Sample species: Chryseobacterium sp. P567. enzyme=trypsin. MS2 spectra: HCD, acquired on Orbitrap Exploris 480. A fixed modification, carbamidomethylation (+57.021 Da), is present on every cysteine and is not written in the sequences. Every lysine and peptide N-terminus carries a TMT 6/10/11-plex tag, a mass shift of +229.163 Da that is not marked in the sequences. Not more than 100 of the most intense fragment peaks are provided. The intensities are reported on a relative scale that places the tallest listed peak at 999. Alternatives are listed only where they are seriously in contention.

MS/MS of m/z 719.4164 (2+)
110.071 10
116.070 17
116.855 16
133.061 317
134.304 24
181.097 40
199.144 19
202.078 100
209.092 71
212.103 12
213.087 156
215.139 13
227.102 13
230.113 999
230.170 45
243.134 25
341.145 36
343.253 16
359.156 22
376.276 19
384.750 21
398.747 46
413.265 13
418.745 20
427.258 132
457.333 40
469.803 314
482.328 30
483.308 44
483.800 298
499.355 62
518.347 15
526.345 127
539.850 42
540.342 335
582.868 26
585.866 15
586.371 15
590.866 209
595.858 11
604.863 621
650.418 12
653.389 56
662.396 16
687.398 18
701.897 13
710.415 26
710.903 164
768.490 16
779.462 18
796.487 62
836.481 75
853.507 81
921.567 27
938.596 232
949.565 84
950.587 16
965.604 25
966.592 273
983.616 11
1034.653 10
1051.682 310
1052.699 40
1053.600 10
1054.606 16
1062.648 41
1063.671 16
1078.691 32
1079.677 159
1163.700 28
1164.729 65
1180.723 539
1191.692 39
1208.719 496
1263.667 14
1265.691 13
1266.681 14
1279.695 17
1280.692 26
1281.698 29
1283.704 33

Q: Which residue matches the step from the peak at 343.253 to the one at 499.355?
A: Gap 156.102: arginine (R), residue mass 156.101.

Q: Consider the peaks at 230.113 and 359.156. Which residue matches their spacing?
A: The step is 129.043; glutamate (E) has residue mass 129.043 and matches it.

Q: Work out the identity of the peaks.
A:
mz,ion
133.061,y1+
230.113,y2+
359.156,y3+
343.253,b1+
499.355,b2+
796.487,b5+
398.747,b5++
853.507,b6+
427.258,b6++
966.592,b7+
483.800,b7++
1079.677,b8+
540.342,b8++
1208.719,b9+
604.863,b9++
653.389,b10++
212.103,y2-H2O+
213.087,y2-NH3+
341.145,y3-H2O+
482.328,b2-NH3+
650.418,b4-NH3+
779.462,b5-NH3+
836.481,b6-NH3+
418.745,b6-NH3++
949.565,b7-NH3+
1062.648,b8-NH3+
1191.692,b9-NH3+
595.858,b9-H2O++
768.490,a5+
938.596,a7+
1051.682,a8+
1180.723,a9+
710.415,prec-H2O++
710.903,prec-NH3++
209.092,internal EP-H2O
215.139,internal IE-CO
227.102,internal EP
243.134,internal IE
230.170,intact tag

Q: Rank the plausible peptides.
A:
- LRPAEGIIEPN (secure, 99%)